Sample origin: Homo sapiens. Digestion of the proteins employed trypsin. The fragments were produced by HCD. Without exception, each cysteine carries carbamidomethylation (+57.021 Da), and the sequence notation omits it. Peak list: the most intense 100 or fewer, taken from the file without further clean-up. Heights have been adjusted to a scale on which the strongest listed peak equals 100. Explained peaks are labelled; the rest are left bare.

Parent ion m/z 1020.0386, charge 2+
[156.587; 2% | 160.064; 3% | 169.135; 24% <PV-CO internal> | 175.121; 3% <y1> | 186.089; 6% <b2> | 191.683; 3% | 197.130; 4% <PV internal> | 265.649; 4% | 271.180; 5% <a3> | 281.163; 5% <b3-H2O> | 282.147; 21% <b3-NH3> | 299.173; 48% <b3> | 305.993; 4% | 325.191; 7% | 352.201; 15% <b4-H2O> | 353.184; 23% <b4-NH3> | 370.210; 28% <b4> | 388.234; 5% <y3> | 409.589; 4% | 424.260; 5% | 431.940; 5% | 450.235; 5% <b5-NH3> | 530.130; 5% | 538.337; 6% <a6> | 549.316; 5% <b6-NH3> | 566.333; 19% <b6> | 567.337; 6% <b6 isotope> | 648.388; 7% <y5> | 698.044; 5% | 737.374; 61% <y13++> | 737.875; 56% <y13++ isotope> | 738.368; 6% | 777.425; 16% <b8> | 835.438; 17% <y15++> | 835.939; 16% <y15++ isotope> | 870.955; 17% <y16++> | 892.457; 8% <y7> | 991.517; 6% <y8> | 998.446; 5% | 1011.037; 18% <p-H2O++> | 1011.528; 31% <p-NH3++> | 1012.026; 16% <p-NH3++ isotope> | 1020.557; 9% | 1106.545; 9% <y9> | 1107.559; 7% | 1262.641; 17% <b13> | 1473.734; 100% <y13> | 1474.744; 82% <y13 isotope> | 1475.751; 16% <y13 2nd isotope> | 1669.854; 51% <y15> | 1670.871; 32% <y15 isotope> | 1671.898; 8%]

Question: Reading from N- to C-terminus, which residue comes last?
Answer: Arginine, symbol R.

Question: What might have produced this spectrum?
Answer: QGLAPVPNGVDVDEFINVR
Reliability: confident